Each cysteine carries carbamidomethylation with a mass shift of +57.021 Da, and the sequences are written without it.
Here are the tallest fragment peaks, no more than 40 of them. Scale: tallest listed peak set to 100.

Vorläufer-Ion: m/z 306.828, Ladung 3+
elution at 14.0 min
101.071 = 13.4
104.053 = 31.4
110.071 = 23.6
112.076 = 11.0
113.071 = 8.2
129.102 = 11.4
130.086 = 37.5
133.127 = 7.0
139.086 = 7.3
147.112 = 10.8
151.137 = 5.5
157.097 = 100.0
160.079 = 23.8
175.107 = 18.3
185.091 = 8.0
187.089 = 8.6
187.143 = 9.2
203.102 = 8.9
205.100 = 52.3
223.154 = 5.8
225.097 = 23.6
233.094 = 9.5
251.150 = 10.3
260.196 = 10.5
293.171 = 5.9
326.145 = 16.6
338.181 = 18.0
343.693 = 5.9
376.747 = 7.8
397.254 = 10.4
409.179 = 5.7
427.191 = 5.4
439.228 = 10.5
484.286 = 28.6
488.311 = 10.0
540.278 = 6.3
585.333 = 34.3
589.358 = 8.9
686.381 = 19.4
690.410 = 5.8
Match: TMTTSHLK
Assignment confidence: very high, 99%
Other candidates: none in contention
Mods: none; Chemical formula: C38H67N11O13S; Matched intensity: 64%; Protein match: Dr1-associated corepressor (DRAP1, Q14919); Protein positions: 64-71; Organism: Homo sapiens; Residues the ladder does not order: T1-M2
Identified fragments:
m/z 104.053: imm. M
m/z 110.071: imm. H
m/z 129.102: y1-H2O
m/z 130.086: y1-NH3
m/z 147.112: y1
m/z 175.107: int(TT-CO)
m/z 185.091: int(TT-H2O)
m/z 203.102: int(TT)
m/z 205.100: a2
m/z 223.154: int(HL-CO)
m/z 225.097: int(SH)
m/z 233.094: b2
m/z 251.150: int(HL)
m/z 260.196: y2
m/z 293.171: y5^2+
m/z 326.145: int(TSH)
m/z 338.181: int(SHL)
m/z 343.693: y6^2+
m/z 397.254: y3
m/z 427.191: int(TTSH)
m/z 439.228: int(TSHL)
m/z 484.286: y4
m/z 585.333: y5
m/z 686.381: y6

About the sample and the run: Origin (species): Homo sapiens. The sample: extract: whole proteome; method: triplex SILAC (light/medium/heavy), basic reversed-phase fractionation, Q Exactive; silac mix: light lenalidomide 1 uM, medium lenalidomide 10 uM, heavy DMSO; fraction: 14. The protease here was trypsin. For these spectra the fragmentation method was HCD.